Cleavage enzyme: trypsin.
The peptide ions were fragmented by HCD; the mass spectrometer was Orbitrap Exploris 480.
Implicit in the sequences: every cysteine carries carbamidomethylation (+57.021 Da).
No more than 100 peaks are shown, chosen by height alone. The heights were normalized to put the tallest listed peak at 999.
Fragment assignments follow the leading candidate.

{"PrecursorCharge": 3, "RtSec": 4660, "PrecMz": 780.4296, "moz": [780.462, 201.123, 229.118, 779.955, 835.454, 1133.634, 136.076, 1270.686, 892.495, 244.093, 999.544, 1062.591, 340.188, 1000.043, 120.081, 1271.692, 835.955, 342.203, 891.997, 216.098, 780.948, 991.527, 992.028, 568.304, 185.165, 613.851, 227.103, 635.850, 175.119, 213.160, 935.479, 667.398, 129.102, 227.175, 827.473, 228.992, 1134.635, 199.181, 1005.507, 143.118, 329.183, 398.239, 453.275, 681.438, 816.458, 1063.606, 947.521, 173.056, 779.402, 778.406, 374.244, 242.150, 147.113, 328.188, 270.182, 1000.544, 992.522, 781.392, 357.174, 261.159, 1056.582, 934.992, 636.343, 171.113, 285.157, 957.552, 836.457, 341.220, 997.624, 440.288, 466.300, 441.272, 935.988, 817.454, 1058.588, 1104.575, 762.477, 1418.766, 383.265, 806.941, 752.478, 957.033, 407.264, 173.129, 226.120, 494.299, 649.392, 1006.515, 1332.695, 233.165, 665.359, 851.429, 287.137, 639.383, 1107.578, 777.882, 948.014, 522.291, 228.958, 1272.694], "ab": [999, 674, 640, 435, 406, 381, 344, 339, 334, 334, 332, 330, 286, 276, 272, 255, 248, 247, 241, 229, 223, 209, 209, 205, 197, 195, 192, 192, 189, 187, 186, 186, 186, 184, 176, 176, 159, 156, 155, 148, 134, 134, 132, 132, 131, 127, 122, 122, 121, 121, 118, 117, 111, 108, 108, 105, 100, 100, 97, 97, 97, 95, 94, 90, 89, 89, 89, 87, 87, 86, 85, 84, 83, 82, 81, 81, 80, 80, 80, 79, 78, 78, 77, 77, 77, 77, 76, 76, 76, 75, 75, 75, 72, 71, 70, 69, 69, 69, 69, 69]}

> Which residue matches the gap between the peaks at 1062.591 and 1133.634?
The interval measures 71.043 and matches alanine (A), residue mass 71.037.

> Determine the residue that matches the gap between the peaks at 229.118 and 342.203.
The separation is 113.085, consistent with leucine or isoleucine (L/I) at residue mass 113.084.

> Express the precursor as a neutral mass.
2338.267 Da, calculated as (m/z − 1.00728) × 3.

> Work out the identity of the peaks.
* 120.081 = Imm-F
* 175.119 = y1
* 201.123 = a2
* 216.098 = internal GGT
* 229.118 = b2
* 242.150 = internal AGI
* 287.137 = y2-NH3
* 329.183 = internal ISQ
* 341.220 = internal IIN
* 342.203 = b3
* 398.239 = internal GIIN
* 635.850 = y11^2
* 665.359 = y5
* 806.941 = y15^2
* 835.454 = y16^2
* 835.955 = y16^2 iso1
* 836.457 = y16^2 iso2
* 891.997 = y17^2
* 892.495 = y7
* 947.521 = y18-NH3^2
* 948.014 = y18-NH3^2 iso1
* 999.544 = y19^2
* 1000.043 = y19^2 iso1
* 1000.544 = y19^2 iso2
* 1062.591 = y9
* 1133.634 = y10
* 1134.635 = y10 iso1
* 1270.686 = y11
* 1271.692 = y11 iso1
* 1272.694 = y11 iso2

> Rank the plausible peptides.
DLISQIGGTALHAGIINFLTER
Match probability: 99%